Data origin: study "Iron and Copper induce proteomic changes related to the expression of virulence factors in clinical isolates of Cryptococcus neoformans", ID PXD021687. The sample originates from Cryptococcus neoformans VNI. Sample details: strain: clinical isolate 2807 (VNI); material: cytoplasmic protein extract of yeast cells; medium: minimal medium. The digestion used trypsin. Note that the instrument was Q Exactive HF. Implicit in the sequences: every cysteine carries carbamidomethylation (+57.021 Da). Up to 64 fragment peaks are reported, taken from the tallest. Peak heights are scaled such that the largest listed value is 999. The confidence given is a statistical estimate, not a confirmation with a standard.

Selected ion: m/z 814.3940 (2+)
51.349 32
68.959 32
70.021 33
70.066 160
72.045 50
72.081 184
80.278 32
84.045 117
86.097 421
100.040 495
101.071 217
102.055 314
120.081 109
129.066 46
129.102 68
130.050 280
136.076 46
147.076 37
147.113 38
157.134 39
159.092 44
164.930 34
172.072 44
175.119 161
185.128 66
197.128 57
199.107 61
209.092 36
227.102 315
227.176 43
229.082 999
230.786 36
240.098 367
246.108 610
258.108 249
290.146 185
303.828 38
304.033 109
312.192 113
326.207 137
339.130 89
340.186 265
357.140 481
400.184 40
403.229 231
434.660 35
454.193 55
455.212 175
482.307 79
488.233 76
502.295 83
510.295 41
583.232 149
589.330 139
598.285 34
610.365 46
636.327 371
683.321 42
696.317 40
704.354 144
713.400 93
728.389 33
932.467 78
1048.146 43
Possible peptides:
1. [Acetyl]-GEQPEIDLDSVIDR: very high, 99%
Calculated monoisotopic mass: 1626.7737 Da
Matched intensity: 72%
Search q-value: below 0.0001
Protein match: Serine/threonine-protein phosphatase (CNAG_03706, J9VIH2)
Neutral mass: 1626.773 Da
Ion assignments: 70.066: immonium P; 72.045: a1; 72.081: immonium V; 84.045: immonium E-H2O; 86.097: immonium L/I; 100.040: b1; 101.071: immonium Q; 102.055: immonium E; 175.119: y1; 199.107: int(PE-CO); 209.092: int(PE-H2O); 227.102: int(PE); 229.082: b2; 240.098: int(EQ-H2O); 258.108: int(EQ); 290.146: y2; 339.130: b3-H2O; 340.186: int(PEI); 357.140: b3; 403.229: y3; 454.193: b4; 455.212: int(PEID); 502.295: y4; 583.232: b5; 589.330: y5; 636.327: y11^2; 683.321: int(PEIDLD); 696.317: b6; 704.354: y6; 932.467: y8